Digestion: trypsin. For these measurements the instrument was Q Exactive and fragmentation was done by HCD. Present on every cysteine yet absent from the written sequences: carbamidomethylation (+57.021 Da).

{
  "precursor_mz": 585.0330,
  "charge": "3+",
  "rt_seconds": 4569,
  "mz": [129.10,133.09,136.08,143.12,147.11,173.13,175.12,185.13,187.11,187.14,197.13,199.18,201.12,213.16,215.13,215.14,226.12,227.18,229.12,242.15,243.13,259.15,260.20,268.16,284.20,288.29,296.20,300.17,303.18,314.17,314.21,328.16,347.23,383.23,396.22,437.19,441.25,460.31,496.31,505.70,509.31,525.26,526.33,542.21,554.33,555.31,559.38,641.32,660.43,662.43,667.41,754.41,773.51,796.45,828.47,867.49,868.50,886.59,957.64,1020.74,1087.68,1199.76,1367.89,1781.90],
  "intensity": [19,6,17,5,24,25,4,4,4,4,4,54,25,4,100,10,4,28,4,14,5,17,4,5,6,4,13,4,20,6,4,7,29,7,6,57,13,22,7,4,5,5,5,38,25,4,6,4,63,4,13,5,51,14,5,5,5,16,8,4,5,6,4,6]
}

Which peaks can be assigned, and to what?
147.11 -> y1+, 260.20 -> y2+, 347.23 -> y3+, 460.31 -> y4+, 559.38 -> y5+, 660.43 -> y6+, 773.51 -> y7+, 886.59 -> y8+, 957.64 -> y9+, 1199.76 -> y11+, 227.18 -> b2+, 284.20 -> b3+, 554.33 -> b7+, 667.41 -> b8+, 796.45 -> b9+, 867.49 -> b10+, 129.10 -> y1-H2O+, 199.18 -> a2+, 526.33 -> a7+, 173.13 -> internal TV-CO, 185.13 -> internal AI, 187.14 -> internal IT-CO, 197.13 -> internal IT-H2O, 201.12 -> internal TV, 213.16 -> internal VL, 215.14 -> internal IT, 242.15 -> internal LGA, 243.13 -> internal IE, 296.20 -> internal ITV-H2O, 314.17 -> internal AIE, 314.21 -> internal ITV, 868.50 -> b10+ isotope

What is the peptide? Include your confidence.
1. LLGAAGAIEAIITVLSIK [99%]

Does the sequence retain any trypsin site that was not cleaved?
No missed cleavages.

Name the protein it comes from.
3-oxoacyl-[acyl-carrier-protein] synthase 2 (Cthe_0932, A3DDY7, Acetivibrio thermocellus), residues 340 to 357.